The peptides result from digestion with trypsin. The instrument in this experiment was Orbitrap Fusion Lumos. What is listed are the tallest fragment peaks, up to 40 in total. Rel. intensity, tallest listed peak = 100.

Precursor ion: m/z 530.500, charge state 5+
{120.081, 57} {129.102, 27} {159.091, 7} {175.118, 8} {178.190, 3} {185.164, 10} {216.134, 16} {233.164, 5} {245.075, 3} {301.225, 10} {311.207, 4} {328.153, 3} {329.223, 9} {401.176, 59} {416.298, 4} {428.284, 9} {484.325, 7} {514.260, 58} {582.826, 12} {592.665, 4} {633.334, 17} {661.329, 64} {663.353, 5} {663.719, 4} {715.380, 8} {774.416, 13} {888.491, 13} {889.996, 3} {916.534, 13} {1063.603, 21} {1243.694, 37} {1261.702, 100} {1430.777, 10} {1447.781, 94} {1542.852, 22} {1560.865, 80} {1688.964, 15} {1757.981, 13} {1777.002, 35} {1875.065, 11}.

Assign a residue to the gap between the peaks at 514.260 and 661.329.
Gap of 147.069 observed, consistent with residue mass 147.068 for phenylalanine (F).

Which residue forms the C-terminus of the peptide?
Arginine (R)

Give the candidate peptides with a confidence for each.
REDLFIVSKLWPTFFERPLVR [secure, 99%]

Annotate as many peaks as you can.
| m/z | ion |
|---|---|
| 1261.70 | y10 |
| 1447.78 | y11 |
| 1560.87 | y12 |
| 661.33 | b5 |
| 401.18 | b3 |
| 514.26 | b4 |
| 120.08 | F immonium |
| 1243.69 | y10-H2O |
| 1542.85 | y12-H2O |
| 1063.60 | y8 |
| 633.33 | a5 |
| 216.13 | int(SK) |
| 1688.96 | y13 |
| 774.42 | b6 |
| 916.53 | y7 |
| 888.49 | y14++ |
| 1757.98 | y14-H2O |
| 582.83 | y9++ |
| 1875.07 | y15 |
| 428.28 | int(IVSK) |
| 175.12 | y1 |
| 715.38 | y11-H2O++ |
| 484.33 | y4 |
| 159.09 | W immonium |
| 592.67 | y14+++ |
| 245.08 | int(ED) |